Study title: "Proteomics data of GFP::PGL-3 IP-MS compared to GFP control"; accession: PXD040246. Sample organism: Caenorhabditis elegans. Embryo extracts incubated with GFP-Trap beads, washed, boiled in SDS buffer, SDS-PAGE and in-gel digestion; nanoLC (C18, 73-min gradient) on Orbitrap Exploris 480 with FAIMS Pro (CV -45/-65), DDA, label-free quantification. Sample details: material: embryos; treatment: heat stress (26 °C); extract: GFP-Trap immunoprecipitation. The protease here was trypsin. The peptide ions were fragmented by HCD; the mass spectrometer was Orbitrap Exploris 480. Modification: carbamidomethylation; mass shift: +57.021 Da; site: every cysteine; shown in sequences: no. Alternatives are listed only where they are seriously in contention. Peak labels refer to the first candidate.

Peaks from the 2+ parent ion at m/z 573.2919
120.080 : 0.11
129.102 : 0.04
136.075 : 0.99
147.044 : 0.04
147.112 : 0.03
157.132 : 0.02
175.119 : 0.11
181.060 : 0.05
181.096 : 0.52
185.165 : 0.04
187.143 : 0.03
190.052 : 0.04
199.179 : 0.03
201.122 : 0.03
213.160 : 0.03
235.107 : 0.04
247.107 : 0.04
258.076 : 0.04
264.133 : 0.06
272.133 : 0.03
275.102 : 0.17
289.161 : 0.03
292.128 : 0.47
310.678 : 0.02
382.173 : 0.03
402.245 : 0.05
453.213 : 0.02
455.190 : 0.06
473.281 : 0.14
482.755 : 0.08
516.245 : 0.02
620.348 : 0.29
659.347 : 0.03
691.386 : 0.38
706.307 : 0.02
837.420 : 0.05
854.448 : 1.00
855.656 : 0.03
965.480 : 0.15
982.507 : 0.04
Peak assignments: 175.119 = y1, 289.161 = y2, 402.245 = y3, 473.281 = y4, 620.348 = y5, 310.678 = y5++, 691.386 = y6, 854.448 = y7, 982.507 = y8, 292.128 = b2, 455.190 = b3, 272.133 = y2-NH3, 837.420 = y7-NH3, 965.480 = y8-NH3, 275.102 = b2-NH3, 264.133 = a2, 235.107 = int. YA, 382.173 = int. YAF, 453.213 = int. YAFA, 120.080 = F immonium, 136.075 = Y immonium
Candidate: YQYAFALNR
Confidence: high, 99%
Competing matches: none found
Calculated mass: 1144.5665 Da | Mass error: +2.4 ppm | Bond coverage: 8 of 8 | Protein: Mitogen-activated protein kinase kinase kinase nsy-1 (nsy-1, Q21029) | Neutral mass: 1144.569 Da | Residues the ladder does not order: none